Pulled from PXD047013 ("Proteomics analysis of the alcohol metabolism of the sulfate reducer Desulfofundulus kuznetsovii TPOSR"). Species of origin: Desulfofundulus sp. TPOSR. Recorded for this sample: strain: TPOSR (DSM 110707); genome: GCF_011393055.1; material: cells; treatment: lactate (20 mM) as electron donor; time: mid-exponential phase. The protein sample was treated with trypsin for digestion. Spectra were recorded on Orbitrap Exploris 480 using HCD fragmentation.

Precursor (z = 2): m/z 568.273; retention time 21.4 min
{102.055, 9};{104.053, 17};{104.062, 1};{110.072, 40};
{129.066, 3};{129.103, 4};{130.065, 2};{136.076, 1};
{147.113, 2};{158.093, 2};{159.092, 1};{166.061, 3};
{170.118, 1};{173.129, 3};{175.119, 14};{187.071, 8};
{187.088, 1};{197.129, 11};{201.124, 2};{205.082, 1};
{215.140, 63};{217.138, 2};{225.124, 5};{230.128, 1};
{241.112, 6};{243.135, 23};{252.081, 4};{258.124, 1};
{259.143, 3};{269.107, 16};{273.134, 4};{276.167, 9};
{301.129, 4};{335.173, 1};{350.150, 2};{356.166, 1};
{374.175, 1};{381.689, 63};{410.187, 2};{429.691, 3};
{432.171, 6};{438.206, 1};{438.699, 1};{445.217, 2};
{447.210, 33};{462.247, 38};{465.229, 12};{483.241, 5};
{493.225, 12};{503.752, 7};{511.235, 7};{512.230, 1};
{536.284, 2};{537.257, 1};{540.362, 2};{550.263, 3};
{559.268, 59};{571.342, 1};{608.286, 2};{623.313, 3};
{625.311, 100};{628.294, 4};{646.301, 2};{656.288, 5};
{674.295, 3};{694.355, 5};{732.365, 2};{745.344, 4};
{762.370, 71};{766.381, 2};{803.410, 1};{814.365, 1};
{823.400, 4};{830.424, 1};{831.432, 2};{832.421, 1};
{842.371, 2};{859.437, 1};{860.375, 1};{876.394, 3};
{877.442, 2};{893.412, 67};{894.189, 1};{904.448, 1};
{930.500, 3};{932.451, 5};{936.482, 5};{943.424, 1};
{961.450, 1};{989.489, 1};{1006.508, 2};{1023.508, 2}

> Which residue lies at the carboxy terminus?
Arginine, symbol R.

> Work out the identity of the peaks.
a1 102.055, imm M 104.053, imm H 110.072, imm Y 136.076, y1-NH3 158.093, imm W 159.092, y1 175.119, a2 215.140, b2-H2O 225.124, internal MH-CO 241.112, b2 243.135, y2-NH3 259.143, internal MH 269.107, internal HY-CO 273.134, y2 276.167, internal HY 301.129, internal YW 350.150, b3-H2O 356.166, b3 374.175, y5^2 381.689, internal MHY 432.171, y6-H2O^2 438.206, y6-NH3^2 438.699, y3-NH3 445.217, y6^2 447.210, y3 462.247, a4 483.241, b4-H2O 493.225, y7^2 503.752, b4 511.235, precursor-H2O^2 559.268, y4-NH3 608.286, y4 625.311, a5 646.301, b5-H2O 656.288, b5 674.295, y5-NH3 745.344, y5 762.370, b6-H2O 842.371, b6 860.375, y6 893.412, b7-H2O 943.424

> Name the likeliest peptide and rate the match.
{"EIMHYWTR": "99%"}

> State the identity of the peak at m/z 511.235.
m/z 511.235 is b4: the first 4 residues (EIMH), charge 1+.